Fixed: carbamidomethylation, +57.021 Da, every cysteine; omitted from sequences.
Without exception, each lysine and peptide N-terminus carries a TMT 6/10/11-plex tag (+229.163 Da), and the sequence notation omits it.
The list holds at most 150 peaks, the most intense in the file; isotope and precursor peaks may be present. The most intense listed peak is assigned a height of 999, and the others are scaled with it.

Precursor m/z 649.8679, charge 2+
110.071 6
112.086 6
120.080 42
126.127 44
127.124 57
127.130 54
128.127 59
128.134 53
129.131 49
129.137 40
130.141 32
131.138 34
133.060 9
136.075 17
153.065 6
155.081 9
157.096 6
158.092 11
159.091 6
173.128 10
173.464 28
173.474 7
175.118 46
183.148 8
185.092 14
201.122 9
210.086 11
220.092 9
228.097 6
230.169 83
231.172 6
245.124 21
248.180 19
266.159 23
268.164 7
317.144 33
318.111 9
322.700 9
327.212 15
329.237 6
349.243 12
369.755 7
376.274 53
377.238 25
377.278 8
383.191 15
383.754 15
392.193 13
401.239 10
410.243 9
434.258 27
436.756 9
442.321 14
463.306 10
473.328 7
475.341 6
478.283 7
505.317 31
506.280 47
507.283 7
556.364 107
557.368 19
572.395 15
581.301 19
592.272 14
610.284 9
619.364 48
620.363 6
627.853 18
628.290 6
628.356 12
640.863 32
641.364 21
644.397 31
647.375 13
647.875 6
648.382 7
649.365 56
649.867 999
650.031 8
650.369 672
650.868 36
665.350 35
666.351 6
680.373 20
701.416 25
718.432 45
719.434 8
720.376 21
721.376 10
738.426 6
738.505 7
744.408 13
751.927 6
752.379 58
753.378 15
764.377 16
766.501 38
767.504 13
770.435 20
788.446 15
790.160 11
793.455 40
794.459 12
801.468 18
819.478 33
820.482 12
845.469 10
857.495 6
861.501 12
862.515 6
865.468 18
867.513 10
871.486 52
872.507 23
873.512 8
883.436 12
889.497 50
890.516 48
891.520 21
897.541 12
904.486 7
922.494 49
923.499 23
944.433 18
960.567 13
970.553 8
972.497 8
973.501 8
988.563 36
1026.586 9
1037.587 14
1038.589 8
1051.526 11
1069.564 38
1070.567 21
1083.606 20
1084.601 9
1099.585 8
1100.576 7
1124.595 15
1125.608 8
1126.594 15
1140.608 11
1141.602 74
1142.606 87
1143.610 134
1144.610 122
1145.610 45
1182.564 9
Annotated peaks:
mz,ion
175.118,y(1)
581.301,y(5)
680.373,y(6)
793.455,y(7)
922.494,y(8)
377.238,b(1)
506.280,b(2)
619.364,b(3)
718.432,b(4)
819.478,b(5)
890.516,b(6)
1037.587,b(7)
158.092,y(1)-NH3
245.124,y(2)-NH3
392.193,y(3)-NH3
904.486,y(8)-H2O
801.468,b(5)-H2O
872.507,b(6)-H2O
349.243,a(1)
478.283,a(2)
862.515,a(6)
640.863,precursor-H2O++
649.867,precursor++
112.086,imm(R-NH3)
120.080,imm(F)
230.169,cleaved tag
126.127,reporter
127.124,reporter
127.130,reporter
128.127,reporter
128.134,reporter
129.131,reporter
129.137,reporter
130.141,reporter
131.138,reporter
231.172,cleaved tag 13C
507.283,b(2) 13C
620.363,b(3) 13C
641.364,precursor-H2O++ 13C
650.369,precursor++ 13C
650.868,precursor++ 13C2
719.434,b(4) 13C
794.459,y(7) 13C
820.482,b(5) 13C
873.512,b(6)-H2O 13C
891.520,b(6) 13C
923.499,y(8) 13C
1038.589,b(7) 13C
Peptide matches:
* FELVTAFSR [very strong, 99%]
Mods: only the fixed ones | Formula: C58[13C]4H96N13[15N]O16 | Precursor error: -1.6 ppm | Explained intensity: 59% | Backbone bonds with an ion: 8 of 8 | Species: Chaetomium thermophilum

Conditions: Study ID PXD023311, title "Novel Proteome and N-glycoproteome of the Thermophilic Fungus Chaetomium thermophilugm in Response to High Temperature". This one is from Thermochaetoides thermophila. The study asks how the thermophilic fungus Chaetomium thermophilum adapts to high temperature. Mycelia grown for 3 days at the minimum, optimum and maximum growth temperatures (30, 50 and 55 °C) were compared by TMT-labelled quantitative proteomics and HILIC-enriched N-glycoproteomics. Sample conditions: strain: CGMCC 3.17990; material: mycelium; medium: CCM medium; time: 3 days growth; temperature: 30, 50 and 55 °C mixed in one TMT set; fraction: 8. Protein cleavage by trypsin. MS2 spectra: HCD, acquired on Q Exactive Plus.